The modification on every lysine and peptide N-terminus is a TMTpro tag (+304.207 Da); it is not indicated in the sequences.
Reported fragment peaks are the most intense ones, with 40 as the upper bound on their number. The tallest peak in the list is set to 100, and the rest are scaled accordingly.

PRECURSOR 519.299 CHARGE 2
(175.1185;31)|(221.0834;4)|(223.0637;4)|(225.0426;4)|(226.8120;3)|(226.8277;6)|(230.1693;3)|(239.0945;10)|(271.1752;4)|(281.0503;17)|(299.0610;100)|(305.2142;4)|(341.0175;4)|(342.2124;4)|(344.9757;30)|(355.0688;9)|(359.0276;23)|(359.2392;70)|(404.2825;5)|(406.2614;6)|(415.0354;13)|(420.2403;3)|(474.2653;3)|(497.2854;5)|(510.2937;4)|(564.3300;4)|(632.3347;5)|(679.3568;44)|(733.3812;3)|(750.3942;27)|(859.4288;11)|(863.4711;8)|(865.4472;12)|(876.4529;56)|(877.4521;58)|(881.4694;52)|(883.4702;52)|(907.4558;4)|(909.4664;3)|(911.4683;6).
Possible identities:
1. TGTDALR	fairly high
Modified residues: only the fixed ones | Chemical formula: C37[13C]7H77N11[15N]2O15 | Calculated mass: 1036.5838 Da | Cleavages seen: 5 of 6 | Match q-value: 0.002 | Protein match: Microtubule binding protein (Bd1167, Q6MNS1) | Location: 42-48 | Organism: Bdellovibrio bacteriovorus | Measured neutral mass: 1036.583 Da | Residues whose order the peaks leave open: G2-T3
Interpreted peaks: 359.24 (y3) | 679.36 (b4) | 175.12 (y1) | 750.39 (b5) | 863.47 (b6) | 406.26 (b1) | 632.33 (y6) | 510.29 (prec-H2O++) | 342.21 (y3-NH3) | 564.33 (b3) | 271.18 (y2-NH3) | 305.21 (tag ion) | 474.27 (y4)

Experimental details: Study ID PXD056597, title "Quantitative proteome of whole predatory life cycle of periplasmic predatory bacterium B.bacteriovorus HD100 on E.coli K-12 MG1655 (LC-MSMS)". Source organism: Bdellovibrio bacteriovorus HD100. Experimental condition: strain: HD100 and K-12 MG1655; material: cell pellet; genotype: wild type; medium: Ca/HEPES buffer. Cleaved with trypsin. Spectra were acquired on Orbitrap Fusion Lumos.